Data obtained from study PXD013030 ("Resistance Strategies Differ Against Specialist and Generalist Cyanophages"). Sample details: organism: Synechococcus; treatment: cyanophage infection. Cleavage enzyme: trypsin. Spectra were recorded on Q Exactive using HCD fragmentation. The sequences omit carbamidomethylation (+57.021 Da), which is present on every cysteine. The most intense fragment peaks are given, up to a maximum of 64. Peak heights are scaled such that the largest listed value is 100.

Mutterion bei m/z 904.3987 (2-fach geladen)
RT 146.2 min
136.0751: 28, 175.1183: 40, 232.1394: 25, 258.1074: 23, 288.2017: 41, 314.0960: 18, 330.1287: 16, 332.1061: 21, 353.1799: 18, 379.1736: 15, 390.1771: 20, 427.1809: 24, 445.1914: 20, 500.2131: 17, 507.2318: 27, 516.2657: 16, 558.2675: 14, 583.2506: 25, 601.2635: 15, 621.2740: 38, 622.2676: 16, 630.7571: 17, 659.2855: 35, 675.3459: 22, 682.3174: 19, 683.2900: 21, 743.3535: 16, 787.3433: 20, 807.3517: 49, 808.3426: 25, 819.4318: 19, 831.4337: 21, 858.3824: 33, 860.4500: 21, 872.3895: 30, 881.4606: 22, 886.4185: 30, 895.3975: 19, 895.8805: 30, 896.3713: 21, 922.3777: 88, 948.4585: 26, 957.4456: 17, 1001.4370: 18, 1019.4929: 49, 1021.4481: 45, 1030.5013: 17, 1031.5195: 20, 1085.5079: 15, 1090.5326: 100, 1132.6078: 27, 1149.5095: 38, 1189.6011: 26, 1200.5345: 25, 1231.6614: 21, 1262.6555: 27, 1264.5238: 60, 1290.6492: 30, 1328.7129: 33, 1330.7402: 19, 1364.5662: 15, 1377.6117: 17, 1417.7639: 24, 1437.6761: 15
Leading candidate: VN(+0.98)DTLDQVDWNQM(+15.99)GR
P(correct): 98%
PTMs: deamidation on N2 and oxidation on M13; Monoisotopic mass: 1806.7843 Da; Explained intensity: 45%; Backbone bonds with an ion: 12 of 14; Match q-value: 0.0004; Observed mass: 1806.783 Da
Assigned peaks: [(175.1183, "y1+"), (232.1394, "y2+"), (314.0960, "internal-N(+0.98)DT-H2O"), (330.1287, "b3+"), (332.1061, "internal-N(+0.98)DT"), (379.1736, "y3+"), (445.1914, "internal-N(+0.98)DTL"), (507.2318, "y4+"), (621.2740, "y5+"), (659.2855, "b6+"), (743.3535, "y6-CH4SO+"), (787.3433, "b7+"), (807.3517, "y6+"), (858.3824, "y7-CH4SO+"), (886.4185, "b8+"), (895.3975, "prec-H2O++"), (895.8805, "prec-NH3++"), (922.3777, "y7+"), (957.4456, "y8-CH4SO+"), (1001.4370, "b9+"), (1021.4481, "y8+"), (1085.5079, "y9-CH4SO+"), (1149.5095, "y9+"), (1200.5345, "y10-CH4SO+"), (1264.5238, "y10+"), (1377.6117, "y11+")]